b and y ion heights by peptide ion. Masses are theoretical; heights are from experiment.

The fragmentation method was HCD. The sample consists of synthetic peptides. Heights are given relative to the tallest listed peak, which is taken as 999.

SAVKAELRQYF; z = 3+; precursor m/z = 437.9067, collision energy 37
159.076 ... 699 b(2)
166.086 ... 999 y(1)
229.142 ... 20 b(5)++
258.145 ... 90 b(3)
329.150 ... 70 y(2)
386.240 ... 30 b(4)
428.256 ... 430 b(8)++
457.208 ... 10 y(3)
457.277 ... 90 b(5)
492.285 ... 120 b(9)++
527.788 ... 160 y(8)++
586.320 ... 90 b(6)
613.309 ... 200 y(4)
726.393 ... 509 y(5)
855.436 ... 260 y(6)
926.473 ... 999 y(7)
983.563 ... 40 b(9)
1054.568 ... 130 y(8)

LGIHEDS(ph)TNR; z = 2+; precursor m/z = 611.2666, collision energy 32
171.113 ... 80 b(2)
175.119 ... 250 y(1)
284.197 ... 30 b(3)
289.162 ... 40 y(2)
390.210 ... 190 y(3)
421.256 ... 320 b(4)
469.672 ... 999 y(7)++
526.214 ... 100 y(8)++
550.298 ... 160 b(5)
554.725 ... 280 y(9)++
557.208 ... 110 y(4)
665.325 ... 90 b(6)
672.235 ... 100 y(5)
801.277 ... 130 y(6)
938.336 ... 170 y(7)

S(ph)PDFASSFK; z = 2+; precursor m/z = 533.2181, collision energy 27
147.113 ... 100 y(1)
265.058 ... 60 b(2)
294.181 ... 60 y(2)
343.679 ... 20 y(6)++
380.085 ... 30 b(3)
381.213 ... 50 y(3)
449.719 ... 470 y(8)++
468.245 ... 230 y(4)
527.154 ... 20 b(4)
539.282 ... 370 y(5)
686.351 ... 999 y(6)
801.378 ... 310 y(7)
898.430 ... 180 y(8)

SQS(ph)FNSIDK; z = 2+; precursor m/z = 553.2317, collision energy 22
147.113 ... 100 y(1)
216.098 ... 699 b(2)
262.140 ... 220 y(2)
375.224 ... 60 y(3)
383.096 ... 80 b(3)
462.256 ... 150 y(4)
509.716 ... 120 y(8)++
576.299 ... 210 y(5)
644.208 ... 50 b(5)
723.367 ... 270 y(6)
731.240 ... 20 b(6)
844.324 ... 20 b(7)
890.366 ... 999 y(7)
959.351 ... 50 b(8)

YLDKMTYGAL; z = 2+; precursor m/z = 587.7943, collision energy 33
132.102 ... 999 y(1)
203.139 ... 370 y(2)
260.160 ... 80 y(3)
277.155 ... 230 b(2)
392.182 ... 110 b(3)
423.224 ... 60 y(4)
520.277 ... 80 b(4)
524.271 ... 50 y(5)
651.317 ... 130 b(5)
655.312 ... 30 y(6)
752.365 ... 200 b(6)
783.407 ... 80 y(7)
898.434 ... 400 y(8)
915.428 ... 60 b(7)
972.450 ... 250 b(8)
1011.518 ... 90 y(9)
1043.487 ... 100 b(9)

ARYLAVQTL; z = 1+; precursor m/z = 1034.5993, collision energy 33
132.102 ... 154 y(1)
228.146 ... 768 b(2)
233.150 ... 154 y(2)
361.208 ... 384 y(3)
391.209 ... 307 b(3)
504.293 ... 384 b(4)
575.330 ... 999 b(5)
674.398 ... 615 b(6)
802.457 ... 768 b(7)
903.505 ... 461 b(8)

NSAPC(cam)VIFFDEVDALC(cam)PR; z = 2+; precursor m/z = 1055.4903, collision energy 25
202.082 ... 178 b(2)
272.172 ... 192 y(2)
273.119 ... 205 b(3)
432.202 ... 356 y(3)
545.286 ... 82 y(4)
616.324 ... 164 y(5)
629.271 ... 110 b(6)
731.350 ... 150 y(6)
742.355 ... 164 b(7)
830.419 ... 68 y(7)
889.424 ... 41 b(8)
919.434 ... 999 y(15)++
954.953 ... 164 y(16)++
959.461 ... 96 y(8)
1036.492 ... 27 b(9)
1074.488 ... 287 y(9)
1221.557 ... 383 y(10)
1280.562 ... 14 b(11)
1368.625 ... 643 y(11)
1379.630 ... 14 b(12)
1481.709 ... 397 y(12)
1494.657 ... 14 b(13)
1580.778 ... 68 y(13)
1678.778 ... 27 b(15)
1740.808 ... 55 y(14)
1837.861 ... 219 y(15)

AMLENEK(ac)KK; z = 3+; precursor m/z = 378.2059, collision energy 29
147.113 ... 190 y(1)
203.085 ... 180 b(2)
223.160 ... 30 y(3)++
275.208 ... 170 y(2)
344.703 ... 230 y(5)++
409.224 ... 380 y(6)++
445.313 ... 280 y(3)
465.766 ... 999 y(7)++
531.287 ... 170 y(8)++
574.356 ... 170 y(4)
688.399 ... 829 y(5)
817.441 ... 739 y(6)
930.525 ... 110 y(7)

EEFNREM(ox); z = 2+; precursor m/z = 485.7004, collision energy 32
166.053 ... 130 y(1)
259.092 ... 140 b(2)
295.096 ... 60 y(2)
356.658 ... 90 y(5)++
451.197 ... 320 y(3)
565.240 ... 999 y(4)
712.308 ... 879 y(5)
841.351 ... 50 y(6)

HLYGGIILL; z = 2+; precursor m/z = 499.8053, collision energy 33
132.102 ... 160 y(1)
245.186 ... 300 y(2)
251.150 ... 210 b(2)
414.214 ... 60 b(3)
471.235 ... 20 b(4)
528.257 ... 200 b(5)
641.341 ... 999 b(6)
754.425 ... 729 b(7)
867.509 ... 70 b(8)